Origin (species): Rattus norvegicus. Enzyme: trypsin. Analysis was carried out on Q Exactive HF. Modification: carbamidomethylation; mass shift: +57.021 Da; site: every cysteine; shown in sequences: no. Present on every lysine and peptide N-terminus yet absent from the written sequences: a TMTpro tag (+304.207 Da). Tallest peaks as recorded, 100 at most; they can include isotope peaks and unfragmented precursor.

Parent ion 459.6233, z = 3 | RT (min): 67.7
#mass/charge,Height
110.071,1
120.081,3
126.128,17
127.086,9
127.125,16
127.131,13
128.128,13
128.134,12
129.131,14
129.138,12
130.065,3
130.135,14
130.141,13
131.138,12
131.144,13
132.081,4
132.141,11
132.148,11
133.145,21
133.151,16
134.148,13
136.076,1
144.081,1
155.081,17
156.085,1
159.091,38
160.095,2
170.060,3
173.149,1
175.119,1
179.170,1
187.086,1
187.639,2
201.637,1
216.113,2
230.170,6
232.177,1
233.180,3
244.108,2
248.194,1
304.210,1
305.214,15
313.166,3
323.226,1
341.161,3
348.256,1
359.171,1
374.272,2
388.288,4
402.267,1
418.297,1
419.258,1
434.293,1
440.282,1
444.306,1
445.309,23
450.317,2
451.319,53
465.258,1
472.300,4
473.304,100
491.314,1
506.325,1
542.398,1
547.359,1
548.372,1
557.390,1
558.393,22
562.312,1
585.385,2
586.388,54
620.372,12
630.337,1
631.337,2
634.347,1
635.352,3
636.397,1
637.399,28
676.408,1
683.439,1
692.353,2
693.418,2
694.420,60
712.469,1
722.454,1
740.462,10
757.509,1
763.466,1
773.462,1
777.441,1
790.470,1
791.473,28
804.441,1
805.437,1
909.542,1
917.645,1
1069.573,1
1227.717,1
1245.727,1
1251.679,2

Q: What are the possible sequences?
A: PALPGWK, probability 99%

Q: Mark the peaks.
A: 473.304 is b2, 694.420 is y3, 586.388 is b3, 451.319 is y1, 159.091 is Imm-W, 637.399 is y2, 791.473 is y4, 445.309 is a2, 558.393 is a3, 133.145 is tag reporter, 155.081 is int PG, 126.128 is tag reporter, 127.125 is tag reporter, 133.151 is tag reporter, 305.214 is intact tag, 130.135 is tag reporter, 129.131 is tag reporter, 130.141 is tag reporter, 128.128 is tag reporter, 127.131 is tag reporter, 131.144 is tag reporter, 134.148 is tag reporter, 131.138 is tag reporter, 128.134 is tag reporter, 129.138 is tag reporter, 620.372 is y2-NH3, 132.148 is tag reporter, 132.141 is tag reporter, 740.462 is b5, 127.086 is int PG-CO, 341.161 is int PGW, 160.095 is Imm-W isotope, 374.272 is a1, 244.108 is int GW, 216.113 is int GW-CO, 676.408 is y3-H2O, 402.267 is b1, 773.462 is y4-H2O, 722.454 is b5-H2O, 434.293 is y1-NH3, 683.439 is b4, 156.085 is int PG isotope, 712.469 is a5